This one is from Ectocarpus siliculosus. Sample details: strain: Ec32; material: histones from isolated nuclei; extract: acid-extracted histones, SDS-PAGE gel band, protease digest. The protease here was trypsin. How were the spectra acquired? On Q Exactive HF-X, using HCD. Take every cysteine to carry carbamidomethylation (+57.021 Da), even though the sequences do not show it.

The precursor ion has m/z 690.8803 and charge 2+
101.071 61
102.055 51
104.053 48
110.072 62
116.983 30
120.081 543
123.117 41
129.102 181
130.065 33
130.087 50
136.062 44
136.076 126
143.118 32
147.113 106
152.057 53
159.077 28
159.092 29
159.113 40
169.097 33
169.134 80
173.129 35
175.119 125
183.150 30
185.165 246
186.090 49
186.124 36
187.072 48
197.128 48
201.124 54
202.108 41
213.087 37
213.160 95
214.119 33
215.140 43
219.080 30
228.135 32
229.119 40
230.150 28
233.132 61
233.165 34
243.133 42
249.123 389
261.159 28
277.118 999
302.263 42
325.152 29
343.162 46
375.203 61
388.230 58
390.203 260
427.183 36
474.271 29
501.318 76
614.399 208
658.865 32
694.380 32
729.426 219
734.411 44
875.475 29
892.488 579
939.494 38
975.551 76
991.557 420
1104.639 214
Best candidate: FEIVYDLLNVR
Certainty: 99%
PTMs: none | Chemical formula: C65H101N15O18 | Theoretical neutral mass: 1379.7449 Da | Cleavages seen: 8 of 10 | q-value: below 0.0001 | Protein's organism: Ectocarpus siliculosus | Order taken from the database: F1-E2, N9-V10
Interpreted peaks: 175.119: y1 | 388.230: y3 | 501.318: y4 | 614.399: y5 | 729.426: y6 | 892.488: y7 | 991.557: y8 | 1104.639: y9 | 277.118: b2 | 390.203: b3 | 249.123: a2 | 185.165: internal IV-CO | 186.124: internal NV-CO | 201.124: internal DL-CO | 213.160: internal IV | 214.119: internal NV | 215.140: internal EI-CO | 228.135: internal LN | 229.119: internal DL | 243.133: internal EI | 102.055: imm E | 120.081: imm F | 136.076: imm Y